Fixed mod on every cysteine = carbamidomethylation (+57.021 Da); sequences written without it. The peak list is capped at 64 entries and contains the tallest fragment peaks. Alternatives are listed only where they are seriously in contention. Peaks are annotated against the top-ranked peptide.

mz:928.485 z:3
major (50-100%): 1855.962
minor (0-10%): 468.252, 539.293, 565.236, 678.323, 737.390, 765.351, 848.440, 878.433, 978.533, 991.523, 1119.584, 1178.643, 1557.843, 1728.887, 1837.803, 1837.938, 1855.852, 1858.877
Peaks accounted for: y4 468.252 | y5 539.293 | y7 737.390 | y9 978.533 | y11 1178.643 | y14 1557.843 | y8-17 848.440
Best match: YRVPYFKSGQHELSLIQPTAPHSK [90%]
Mods: none; Theoretical neutral mass: 2782.4555 Da; Precursor neutral mass: 2782.433 Da

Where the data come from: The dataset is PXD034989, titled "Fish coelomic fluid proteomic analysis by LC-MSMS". The protease here was trypsin. Instrument | timsTOF Pro.